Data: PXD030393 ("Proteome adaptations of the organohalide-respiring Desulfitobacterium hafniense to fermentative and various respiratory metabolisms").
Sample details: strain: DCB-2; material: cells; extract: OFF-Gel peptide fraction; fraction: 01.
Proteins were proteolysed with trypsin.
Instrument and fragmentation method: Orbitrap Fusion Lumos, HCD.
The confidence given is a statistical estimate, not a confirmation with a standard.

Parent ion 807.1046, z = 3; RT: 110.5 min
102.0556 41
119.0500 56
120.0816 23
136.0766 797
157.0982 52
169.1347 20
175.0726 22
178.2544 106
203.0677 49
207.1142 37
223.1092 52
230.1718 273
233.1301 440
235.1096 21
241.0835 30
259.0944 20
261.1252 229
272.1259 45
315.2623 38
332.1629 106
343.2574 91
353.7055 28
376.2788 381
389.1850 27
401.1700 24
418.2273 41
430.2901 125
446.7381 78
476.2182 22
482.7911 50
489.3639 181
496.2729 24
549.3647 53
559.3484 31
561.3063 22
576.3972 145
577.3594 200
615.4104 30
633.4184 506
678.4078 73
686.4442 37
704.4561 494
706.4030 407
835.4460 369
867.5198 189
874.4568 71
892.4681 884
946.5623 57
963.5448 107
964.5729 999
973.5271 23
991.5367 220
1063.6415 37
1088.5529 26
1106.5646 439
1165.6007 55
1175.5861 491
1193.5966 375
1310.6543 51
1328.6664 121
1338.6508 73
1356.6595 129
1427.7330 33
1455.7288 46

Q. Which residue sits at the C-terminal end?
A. Lysine (K).

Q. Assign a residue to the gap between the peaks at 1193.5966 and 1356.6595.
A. The residue matching the gap of 163.0629 is tyrosine (Y), residue mass 163.0633.

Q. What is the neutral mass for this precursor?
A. From (m/z − 1.00728) × 3 we get 2418.292 Da.

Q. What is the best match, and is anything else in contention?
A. [TMT6plex]-LSFEEGVDSYVPYAGSLK[TMT6plex]
Probability: 0.99

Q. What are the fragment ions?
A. Imm-E (102.0556); Imm-F (120.0816); Imm-Y (136.0766); internal GV (157.0982); internal DS-CO (175.0726); internal DS (203.0677); internal SF-CO (207.1142); intact tag (230.1718); internal PY-CO (233.1301); internal SF (235.1096); internal EE-H2O (241.0835); internal EE (259.0944); internal PY (261.1252); internal GVD (272.1259); a1 (315.2623); internal PYA (332.1629); b1 (343.2574); y1 (376.2788); internal PYAG (389.1850); internal EGVD (401.1700); b2 (430.2901); internal PYAGS (476.2182); y7++ (482.7911); y2 (489.3639); a3 (549.3647); b3-H2O (559.3484); y3 (576.3972); b3 (577.3594); y4-H2O (615.4104); y4 (633.4184); a4 (678.4078); y5-H2O (686.4442); y5 (704.4561); b4 (706.4030); b5 (835.4460); y6 (867.5198); b6-H2O (874.4568); b6 (892.4681); y7-H2O (946.5623); a7 (963.5448); y7 (964.5729); b7-H2O (973.5271); b7 (991.5367); y8 (1063.6415); b8-H2O (1088.5529); b8 (1106.5646); a9 (1165.6007); b9-H2O (1175.5861); b9 (1193.5966); a10 (1328.6664); b10-H2O (1338.6508); b10 (1356.6595); a11 (1427.7330); b11 (1455.7288)

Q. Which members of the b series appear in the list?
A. b1, b2, b3, b4, b5, b6, b7, b8, b9, b10 and b11.

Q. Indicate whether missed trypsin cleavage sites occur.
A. No missed cleavages.